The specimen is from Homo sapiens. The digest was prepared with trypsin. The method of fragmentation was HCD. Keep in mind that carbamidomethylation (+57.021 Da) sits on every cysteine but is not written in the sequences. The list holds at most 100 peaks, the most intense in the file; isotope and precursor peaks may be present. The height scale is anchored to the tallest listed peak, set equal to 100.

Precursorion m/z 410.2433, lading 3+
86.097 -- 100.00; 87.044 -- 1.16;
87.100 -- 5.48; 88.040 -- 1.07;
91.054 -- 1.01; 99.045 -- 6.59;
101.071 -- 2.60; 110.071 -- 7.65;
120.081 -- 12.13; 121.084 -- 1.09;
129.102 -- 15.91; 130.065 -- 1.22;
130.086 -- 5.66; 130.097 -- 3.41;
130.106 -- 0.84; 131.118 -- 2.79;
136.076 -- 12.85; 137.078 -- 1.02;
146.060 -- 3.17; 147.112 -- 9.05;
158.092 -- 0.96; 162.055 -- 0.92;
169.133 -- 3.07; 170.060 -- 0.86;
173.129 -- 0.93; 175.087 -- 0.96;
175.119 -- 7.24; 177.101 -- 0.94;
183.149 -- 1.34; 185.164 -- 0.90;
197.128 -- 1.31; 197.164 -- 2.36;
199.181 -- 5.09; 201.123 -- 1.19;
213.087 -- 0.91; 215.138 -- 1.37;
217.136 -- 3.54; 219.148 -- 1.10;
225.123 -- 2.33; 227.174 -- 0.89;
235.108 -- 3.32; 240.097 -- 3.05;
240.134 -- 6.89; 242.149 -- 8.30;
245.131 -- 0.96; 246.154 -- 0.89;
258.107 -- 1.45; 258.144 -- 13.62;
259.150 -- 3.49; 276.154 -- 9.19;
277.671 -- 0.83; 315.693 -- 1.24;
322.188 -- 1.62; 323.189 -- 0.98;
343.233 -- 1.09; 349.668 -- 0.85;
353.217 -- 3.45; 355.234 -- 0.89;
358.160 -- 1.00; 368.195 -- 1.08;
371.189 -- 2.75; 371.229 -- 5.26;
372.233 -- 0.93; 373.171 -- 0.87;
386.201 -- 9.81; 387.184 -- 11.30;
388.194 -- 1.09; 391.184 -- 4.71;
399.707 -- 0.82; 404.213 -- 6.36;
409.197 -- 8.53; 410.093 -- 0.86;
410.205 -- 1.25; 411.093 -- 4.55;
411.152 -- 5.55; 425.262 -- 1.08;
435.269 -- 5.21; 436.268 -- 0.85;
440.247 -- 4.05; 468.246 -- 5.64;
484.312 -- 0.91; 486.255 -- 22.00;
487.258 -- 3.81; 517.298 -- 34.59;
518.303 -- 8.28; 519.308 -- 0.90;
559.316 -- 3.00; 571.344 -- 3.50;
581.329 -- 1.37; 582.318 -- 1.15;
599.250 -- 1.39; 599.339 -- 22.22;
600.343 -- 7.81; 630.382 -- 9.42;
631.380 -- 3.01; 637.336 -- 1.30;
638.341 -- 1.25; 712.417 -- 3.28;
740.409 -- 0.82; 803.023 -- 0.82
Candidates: {"KELDILLQEK": 0.99}
Mods: none
Calculated mass: 1227.7075 Da
Precursor error: +0.5 ppm
Matched intensity: 71%
Protein match: ATP-dependent DNA/RNA helicase DHX36 (DHX36, Q9H2U1)
Residues: 951-960
Species: Homo sapiens
Measured neutral mass: 1227.708 Da
Order not fixed by the main ion series: K1-E2
Peak annotations: 86.097 = immonium L/I, 87.100 = immonium L/I 13C, 88.040 = immonium D, 101.071 = immonium Q, 129.102 = y1-H2O, 130.086 = y1-NH3, 147.112 = y1, 199.181 = int. IL-CO, 227.174 = int. IL, 240.097 = int. QE-H2O, 240.134 = b2-H2O, 242.149 = int. LQ, 258.107 = int. QE, 258.144 = b2, 259.150 = b2 13C, 276.154 = y2, 315.693 = y5 2+, 343.233 = a3, 353.217 = b3-H2O, 355.234 = int. LLQ, 358.160 = int. ELD, 371.189 = int. LQE, 371.229 = b3, 372.233 = b3 13C, 386.201 = y3-H2O, 387.184 = y3-NH3, 404.213 = y3, 468.246 = b4-H2O, 486.255 = b4, 487.258 = b4 13C, 517.298 = y4, 518.303 = y4 13C, 519.308 = y4 13C2, 571.344 = a5, 581.329 = b5-H2O, 582.318 = b5-NH3, 599.339 = b5, 600.343 = b5 13C, 630.382 = y5, 631.380 = y5 13C, 712.417 = b6